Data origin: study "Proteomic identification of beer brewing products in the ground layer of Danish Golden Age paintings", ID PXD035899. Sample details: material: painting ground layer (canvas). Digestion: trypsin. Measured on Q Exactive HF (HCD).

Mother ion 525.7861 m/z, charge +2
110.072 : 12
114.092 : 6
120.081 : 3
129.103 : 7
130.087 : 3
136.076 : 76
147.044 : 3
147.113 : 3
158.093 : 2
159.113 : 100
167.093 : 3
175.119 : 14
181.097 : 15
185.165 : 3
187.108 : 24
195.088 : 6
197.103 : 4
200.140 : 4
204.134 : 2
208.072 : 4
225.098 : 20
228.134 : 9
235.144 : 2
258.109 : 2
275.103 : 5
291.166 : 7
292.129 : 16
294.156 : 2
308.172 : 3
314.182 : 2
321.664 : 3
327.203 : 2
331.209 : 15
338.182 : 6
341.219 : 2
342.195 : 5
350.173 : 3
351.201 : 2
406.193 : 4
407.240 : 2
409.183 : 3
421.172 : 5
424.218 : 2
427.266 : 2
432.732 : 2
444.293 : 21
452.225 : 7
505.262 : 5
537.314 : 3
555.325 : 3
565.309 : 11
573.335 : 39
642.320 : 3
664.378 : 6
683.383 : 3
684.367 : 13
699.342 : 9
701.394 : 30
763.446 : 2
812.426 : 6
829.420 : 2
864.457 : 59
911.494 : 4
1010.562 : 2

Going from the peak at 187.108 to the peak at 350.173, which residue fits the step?
Taking the difference yields 163.065, in agreement with tyrosine (Y), residue mass 163.063.

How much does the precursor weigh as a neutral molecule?
Neutral mass = 2 × (m/z − 1.00728) = 1049.558 Da.

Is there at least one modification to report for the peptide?
No reportable modification.

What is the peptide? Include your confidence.
SVYQELGVR
Probability correct: 0.99

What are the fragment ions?
175.119 (y1), 331.209 (y3), 444.293 (y4), 573.335 (y5), 701.394 (y6), 351.201 (y6^2), 864.457 (y7), 432.732 (y7^2), 187.108 (b2), 350.173 (b3), 158.093 (y1-NH3), 314.182 (y3-NH3), 427.266 (y4-NH3), 555.325 (y5-H2O), 683.383 (y6-H2O), 684.367 (y6-NH3), 342.195 (y6-H2O^2), 424.218 (y7-NH3^2), 159.113 (a2), 258.109 (int. QE), 292.129 (int. YQ), 421.172 (int. YQE), 136.076 (imm. Y)